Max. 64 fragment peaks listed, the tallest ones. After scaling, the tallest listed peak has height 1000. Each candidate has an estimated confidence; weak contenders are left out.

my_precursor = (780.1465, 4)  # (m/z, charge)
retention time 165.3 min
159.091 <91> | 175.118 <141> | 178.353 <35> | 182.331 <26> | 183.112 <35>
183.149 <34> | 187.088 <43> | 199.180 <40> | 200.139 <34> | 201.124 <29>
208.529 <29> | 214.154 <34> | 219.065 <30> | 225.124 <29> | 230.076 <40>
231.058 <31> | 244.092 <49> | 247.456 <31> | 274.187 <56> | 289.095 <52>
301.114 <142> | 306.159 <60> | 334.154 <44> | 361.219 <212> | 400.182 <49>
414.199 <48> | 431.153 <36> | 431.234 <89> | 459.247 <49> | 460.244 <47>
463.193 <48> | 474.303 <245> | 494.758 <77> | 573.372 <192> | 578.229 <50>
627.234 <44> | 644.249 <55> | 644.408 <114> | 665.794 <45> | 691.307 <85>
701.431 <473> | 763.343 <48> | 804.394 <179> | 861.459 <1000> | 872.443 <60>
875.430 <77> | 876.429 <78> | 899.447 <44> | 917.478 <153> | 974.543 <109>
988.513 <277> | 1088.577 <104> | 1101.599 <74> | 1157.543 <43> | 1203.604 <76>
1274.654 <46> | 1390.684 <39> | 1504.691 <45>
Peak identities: 175.118 is y(1) +R, 274.187 is y(2) +V, 361.219 is y(3) +S, 474.303 is y(4) +L, 573.372 is y(5) +V, 644.408 is y(6) +A, 701.431 is y(7) +G, 861.459 is y(8) +C(+57.02), 431.234 is y(8)++, 974.543 is y(9) +I, 1088.577 is y(10) +N, 1203.604 is y(11) +D, 1274.654 is y(12) +A, 1504.691 is y(14) +DD, 334.154 is b(2) +FW, 463.193 is b(3) +E, 578.229 is b(4) +D, 691.307 is b(5) +L, 804.394 is b(6) +L, 917.478 is b(7) +L, 988.513 is b(8) +A, 1101.599 is b(9) +L, 306.159 is a(2), 183.112 is int LS-H2O, 201.124 is int LS, 230.076 is int DN, 244.092 is int DQ, 289.095 is int C(+57.02)GA, 301.114 is int GDQ, 400.182 is int VGDQ, 414.199 is int GDQL, 431.153 is int WED, 159.091 is imm. W
Best match: FWEDLLLALVGDQLDDADNIC(+57.02)GAVLSVR (prob. 99%)
Intensity explained: 80%; Backbone bonds with an ion: 21 of 27; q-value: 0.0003; Observed mass: 3116.557 Da

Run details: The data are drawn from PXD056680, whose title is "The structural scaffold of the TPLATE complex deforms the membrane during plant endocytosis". Sample source (organism): Arabidopsis thaliana. The enzyme used for digestion was trypsin.